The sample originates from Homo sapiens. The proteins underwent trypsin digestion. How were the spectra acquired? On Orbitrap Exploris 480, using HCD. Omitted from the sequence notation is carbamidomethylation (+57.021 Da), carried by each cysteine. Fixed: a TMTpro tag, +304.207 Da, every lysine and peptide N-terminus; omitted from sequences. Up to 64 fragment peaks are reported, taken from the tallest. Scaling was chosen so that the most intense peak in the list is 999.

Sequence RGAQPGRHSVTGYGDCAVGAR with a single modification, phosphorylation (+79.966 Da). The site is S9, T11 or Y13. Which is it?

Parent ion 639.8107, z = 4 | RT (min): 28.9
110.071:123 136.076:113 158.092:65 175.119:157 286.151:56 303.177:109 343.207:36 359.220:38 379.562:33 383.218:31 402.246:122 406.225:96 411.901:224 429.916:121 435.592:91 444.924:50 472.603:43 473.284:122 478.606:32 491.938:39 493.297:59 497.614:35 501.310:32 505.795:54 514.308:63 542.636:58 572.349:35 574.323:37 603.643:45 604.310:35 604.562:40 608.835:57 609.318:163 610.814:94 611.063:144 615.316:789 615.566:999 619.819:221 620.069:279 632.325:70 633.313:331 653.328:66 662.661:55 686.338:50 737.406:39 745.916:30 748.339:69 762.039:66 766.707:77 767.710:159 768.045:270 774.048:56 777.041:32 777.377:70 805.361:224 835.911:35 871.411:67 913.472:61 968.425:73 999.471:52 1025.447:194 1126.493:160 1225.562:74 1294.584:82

The modification is placed on S9, which gives RGAQPGRHS(ph)VTGYGDCAVGAR. Ion evidence (y11 at 1126.493 and y12 at 1225.562) fits S9, not T11. Modification at S9 explains y10 at 1025.447, y11 at 1126.493 and y12 at 1225.562; modification at Y13 does not.

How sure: 0.98
Identified fragments:
175.119  y1
303.177  y3
402.246  y4
473.284  y5
633.313  y6
748.339  y7
805.361  y8
968.425  y9
1025.447  y10
1126.493  y11
1225.562  y12
359.220  b4++
514.308  b7++
343.207  b7+++
158.092  y1-NH3
286.151  y3-NH3
1294.584  y13-H3PO4
871.411  y17-H3PO4++
999.471  y20-H3PO4++
501.310  b2-NH3
572.349  b3-NH3
505.795  b7-NH3++
574.323  b8-NH3++
745.916  b12-H3PO4++
913.472  b15-H3PO4++
615.316  precursor-H3PO4++++
110.071  imm(H)
136.076  imm(Y)
615.566  precursor-H3PO4++++ isotope